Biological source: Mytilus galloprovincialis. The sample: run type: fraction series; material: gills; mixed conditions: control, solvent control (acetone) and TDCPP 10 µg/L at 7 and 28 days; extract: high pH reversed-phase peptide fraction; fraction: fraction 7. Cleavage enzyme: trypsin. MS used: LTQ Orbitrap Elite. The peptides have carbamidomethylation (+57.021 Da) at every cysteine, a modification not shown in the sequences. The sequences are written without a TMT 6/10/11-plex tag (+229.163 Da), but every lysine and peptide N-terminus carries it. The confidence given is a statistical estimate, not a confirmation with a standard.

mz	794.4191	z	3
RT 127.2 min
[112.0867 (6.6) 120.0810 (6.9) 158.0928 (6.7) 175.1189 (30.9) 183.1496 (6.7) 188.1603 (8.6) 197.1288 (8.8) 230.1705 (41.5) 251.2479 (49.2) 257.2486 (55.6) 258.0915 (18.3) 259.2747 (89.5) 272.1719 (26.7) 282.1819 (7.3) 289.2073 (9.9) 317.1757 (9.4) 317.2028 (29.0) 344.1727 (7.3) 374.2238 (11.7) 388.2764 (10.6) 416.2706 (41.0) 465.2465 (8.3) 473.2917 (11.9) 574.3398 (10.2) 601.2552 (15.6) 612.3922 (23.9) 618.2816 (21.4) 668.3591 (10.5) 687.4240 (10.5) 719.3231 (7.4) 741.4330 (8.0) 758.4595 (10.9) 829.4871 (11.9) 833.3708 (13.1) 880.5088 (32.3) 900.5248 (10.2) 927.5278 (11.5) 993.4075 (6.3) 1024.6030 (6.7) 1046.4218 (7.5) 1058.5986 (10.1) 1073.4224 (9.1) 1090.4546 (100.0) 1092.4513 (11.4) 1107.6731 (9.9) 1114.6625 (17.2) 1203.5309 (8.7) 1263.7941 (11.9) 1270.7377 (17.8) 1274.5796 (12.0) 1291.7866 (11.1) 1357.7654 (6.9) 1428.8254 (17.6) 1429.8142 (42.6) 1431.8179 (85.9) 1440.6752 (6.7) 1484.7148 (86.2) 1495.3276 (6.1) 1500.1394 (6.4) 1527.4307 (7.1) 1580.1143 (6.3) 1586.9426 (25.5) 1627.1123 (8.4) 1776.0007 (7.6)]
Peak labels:
175.1189,y1
618.2816,y4
719.3231,y5
833.3708,y6
993.4075,y7
1090.4546,y8
1203.5309,y9
1274.5796,y10
1484.7148,y12
317.2028,b1
416.2706,b2
612.3922,b4
741.4330,b5
1107.6731,b8
1291.7866,b10
158.0928,y1-17
344.1727,y2-17
601.2552,y4-17
1073.4224,y8-17
880.5088,b6-17
289.2073,a1
388.2764,a2
1263.7941,a10
282.1819,int(PLA)
112.0867,imm(R-17)
230.1705,cleaved tag
Peptide: SVPVERPLAIPCNTPCWR [99%]
Mods: only the fixed ones; Monoisotopic mass: 2380.2347 Da; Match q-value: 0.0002; Species: Mytilus galloprovincialis; Order taken from the database: P3-V4, P7-L8, P15-W17